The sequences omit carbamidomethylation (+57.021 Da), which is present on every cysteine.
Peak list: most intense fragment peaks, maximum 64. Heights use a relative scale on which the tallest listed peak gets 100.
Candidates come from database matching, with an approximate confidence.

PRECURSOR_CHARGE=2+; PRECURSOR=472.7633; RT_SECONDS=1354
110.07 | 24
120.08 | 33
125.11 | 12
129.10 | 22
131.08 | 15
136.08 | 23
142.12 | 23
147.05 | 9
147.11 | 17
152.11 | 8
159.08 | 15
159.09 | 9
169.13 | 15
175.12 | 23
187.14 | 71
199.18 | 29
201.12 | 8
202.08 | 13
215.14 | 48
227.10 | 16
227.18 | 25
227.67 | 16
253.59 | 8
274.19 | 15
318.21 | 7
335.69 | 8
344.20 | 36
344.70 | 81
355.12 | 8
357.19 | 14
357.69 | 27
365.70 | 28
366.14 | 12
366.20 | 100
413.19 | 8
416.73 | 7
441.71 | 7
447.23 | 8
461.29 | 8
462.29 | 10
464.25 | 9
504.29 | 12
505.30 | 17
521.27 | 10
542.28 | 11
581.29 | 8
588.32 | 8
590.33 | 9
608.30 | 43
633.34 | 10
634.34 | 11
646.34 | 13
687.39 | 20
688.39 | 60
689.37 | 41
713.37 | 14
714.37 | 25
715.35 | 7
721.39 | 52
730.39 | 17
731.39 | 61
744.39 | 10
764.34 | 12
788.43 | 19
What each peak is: y1 = 147.11, y2 = 318.21, y3 = 504.29, y4 = 633.34, y5 = 730.39, y5^2+ = 365.70, b2 = 215.14, y1-H2O = 129.10, y5-NH3 = 713.37, y5-NH3^2+ = 357.19, a2 = 187.14, prec-NH3^2+ = 464.25, imm W = 159.09
Putative peptide: LTPEWK(carb)K
Confidence: 90%
Other contenders: none in contention
PTMs: carbamylation on K6
Elemental formula: C44H69N11O12
Monoisotopic mass: 943.5127 Da
Precursor mass error: -0.7 ppm
Bond coverage: 5 of 6
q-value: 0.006
Taxon: Homo sapiens
Observed mass: 943.512 Da
Residues whose order the peaks leave open: L1-T2

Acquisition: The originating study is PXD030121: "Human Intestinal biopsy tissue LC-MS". organism=Homo sapiens. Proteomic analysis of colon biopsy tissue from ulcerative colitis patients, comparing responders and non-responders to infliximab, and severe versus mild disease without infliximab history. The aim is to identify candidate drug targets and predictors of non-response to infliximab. Sample details: material: colon biopsy tissue; clinical group: severe ulcerative colitis; treatment: none (no infliximab history). The digest was prepared with trypsin. How were the spectra acquired? On Orbitrap Exploris 480, using HCD.